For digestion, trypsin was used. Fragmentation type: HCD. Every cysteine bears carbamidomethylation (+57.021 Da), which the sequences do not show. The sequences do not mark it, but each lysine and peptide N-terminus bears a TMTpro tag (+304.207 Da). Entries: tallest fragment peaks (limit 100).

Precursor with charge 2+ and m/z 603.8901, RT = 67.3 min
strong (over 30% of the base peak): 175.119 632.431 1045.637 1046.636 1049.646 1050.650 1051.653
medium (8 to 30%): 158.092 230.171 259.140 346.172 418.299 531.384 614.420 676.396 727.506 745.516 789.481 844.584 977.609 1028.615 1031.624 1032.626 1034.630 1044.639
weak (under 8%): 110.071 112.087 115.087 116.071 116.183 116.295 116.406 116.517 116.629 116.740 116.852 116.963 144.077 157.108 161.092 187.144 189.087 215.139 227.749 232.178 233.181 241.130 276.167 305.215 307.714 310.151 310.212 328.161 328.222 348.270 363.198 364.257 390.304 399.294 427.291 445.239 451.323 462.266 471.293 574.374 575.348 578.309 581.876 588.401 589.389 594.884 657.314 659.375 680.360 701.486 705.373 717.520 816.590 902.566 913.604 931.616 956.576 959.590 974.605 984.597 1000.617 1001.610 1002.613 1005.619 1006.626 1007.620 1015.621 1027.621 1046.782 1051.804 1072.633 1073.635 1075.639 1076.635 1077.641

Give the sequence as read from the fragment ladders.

Precursor m/z = 603.8901, charge = 2+, neutral mass = 1205.766 Da.

y ions read from the C-terminal end; the starting point is water plus a proton (19.018):
y1 175.119: +156.101 = R
y2 276.167: +101.048 = T
y3 363.198: +87.031 = S
y4 462.266: +99.068 = V
y5 575.348: +113.082 = L/I
y6 676.396: +101.048 = T
y7 789.481: +113.085 = L/I
How far from the last y ion to MH+? 417.29 = L/I with the terminal +304.21

Reading the b ions from the N-terminus, with a proton (1.007) as the start:
b1 418.299: +417.292 = L/I with the terminal +304.21
b2 531.384: +113.085 = L/I
b3 632.431: +101.047 = T
b4 745.516: +113.085 = L/I
b5 844.584: +99.068 = V
b6 931.616: +87.032 = S
Going from the last b ion to the whole peptide (MH+ minus water): 257.15 = a gap consistent with R + T

Matched peptide: LLTLVSTR. Calculated mass: 1205.767 Da. The ladders do not distinguish L from I.

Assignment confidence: confident
Peak annotations:
175.119  y1+
276.167  y2+
363.198  y3+
462.266  y4+
575.348  y5+
676.396  y6+
789.481  y7+
418.299  b1+
531.384  b2+
632.431  b3+
745.516  b4+
844.584  b5+
931.616  b6+
157.108  y1-H2O+
158.092  y1-NH3+
259.140  y2-NH3+
346.172  y3-NH3+
445.239  y4-NH3+
659.375  y6-NH3+
614.420  b3-H2O+
727.506  b4-H2O+
913.604  b6-H2O+
390.304  a1+
717.520  a4+
816.590  a5+
594.884  precursor-H2O++
310.212  internal LTL-H2O
328.222  internal LTL
427.291  internal LTLV
112.087  imm. R-NH3
305.215  intact tag